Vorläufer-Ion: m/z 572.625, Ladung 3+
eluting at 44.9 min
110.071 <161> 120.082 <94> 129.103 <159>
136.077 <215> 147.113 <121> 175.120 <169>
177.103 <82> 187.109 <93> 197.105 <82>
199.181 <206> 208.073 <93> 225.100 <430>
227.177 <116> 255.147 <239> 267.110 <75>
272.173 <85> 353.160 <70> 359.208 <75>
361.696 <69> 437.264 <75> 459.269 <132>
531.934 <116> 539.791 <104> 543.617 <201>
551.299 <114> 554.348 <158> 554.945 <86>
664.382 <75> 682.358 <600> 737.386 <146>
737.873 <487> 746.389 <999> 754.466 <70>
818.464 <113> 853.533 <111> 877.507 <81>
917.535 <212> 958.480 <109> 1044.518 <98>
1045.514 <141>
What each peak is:
175.120,y1 +R
551.299,y5
664.382,y6 +L
539.791,y9 2+ +RQ[+0.9840]E
682.358,y12 2+ +GLD
746.389,y13 2+ +Q
543.617,y14 3+ +H
225.100,b2 +SH
353.160,b3 +Q
737.386,y13-H2O 2+
737.873,y13-NH3 2+
197.105,a2
110.071,immonium H
120.082,immonium F
Candidates:
* SHQGLDRQ[+0.9840]ELSFAAR, probability 0.90
PTMs: deamidation on Q8
Chemical formula: C72H114N24O25
Share of listed intensity explained: 54%
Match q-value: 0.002
Measured neutral mass: 1714.853 Da
Order not fixed by the main ion series: G4-D6, R7-E9, S11-A14

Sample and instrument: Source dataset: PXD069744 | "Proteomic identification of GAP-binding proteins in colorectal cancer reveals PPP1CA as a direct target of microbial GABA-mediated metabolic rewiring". Sample source (organism): Homo sapiens. Experimental condition: strain: RKO; material: cell lysate; health: colorectal cancer; treatment: vehicle (DMSO). Proteins were digested with trypsin. Instrument: Orbitrap Fusion Lumos; fragmentation: HCD.